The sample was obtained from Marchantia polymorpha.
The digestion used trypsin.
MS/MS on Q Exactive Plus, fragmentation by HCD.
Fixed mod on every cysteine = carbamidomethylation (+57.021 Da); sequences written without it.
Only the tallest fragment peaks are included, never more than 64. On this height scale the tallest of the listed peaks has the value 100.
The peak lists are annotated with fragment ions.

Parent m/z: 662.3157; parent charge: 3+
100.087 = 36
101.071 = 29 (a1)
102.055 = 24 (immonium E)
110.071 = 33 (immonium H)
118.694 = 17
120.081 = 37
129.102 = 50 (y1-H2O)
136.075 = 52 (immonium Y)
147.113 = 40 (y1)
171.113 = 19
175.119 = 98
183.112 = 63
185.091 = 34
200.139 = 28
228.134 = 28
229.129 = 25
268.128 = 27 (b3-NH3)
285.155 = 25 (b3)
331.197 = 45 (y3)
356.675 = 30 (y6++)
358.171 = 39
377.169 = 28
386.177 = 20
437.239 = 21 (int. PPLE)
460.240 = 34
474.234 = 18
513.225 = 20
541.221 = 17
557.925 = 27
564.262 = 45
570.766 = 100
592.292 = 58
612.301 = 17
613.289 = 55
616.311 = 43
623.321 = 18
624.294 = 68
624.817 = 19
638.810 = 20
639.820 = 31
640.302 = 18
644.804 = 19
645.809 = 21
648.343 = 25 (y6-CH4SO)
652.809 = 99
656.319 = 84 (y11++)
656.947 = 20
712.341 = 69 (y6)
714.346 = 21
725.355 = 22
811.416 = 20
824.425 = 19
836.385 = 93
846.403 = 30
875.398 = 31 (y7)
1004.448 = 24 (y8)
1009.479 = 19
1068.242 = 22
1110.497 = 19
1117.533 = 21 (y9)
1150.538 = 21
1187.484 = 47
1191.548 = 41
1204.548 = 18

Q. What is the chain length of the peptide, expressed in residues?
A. Peptide length = 17 residues.

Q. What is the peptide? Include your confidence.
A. QGVQCTPPLEYPM(ox)HPSK
Chance of being right: 99%

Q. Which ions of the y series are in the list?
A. y1, y3, y6, y7, y8, y9 and y11.

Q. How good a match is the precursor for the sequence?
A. Since the calculated m/z is 662.3134, the error works out to +3.5 ppm.

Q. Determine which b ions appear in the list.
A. b3.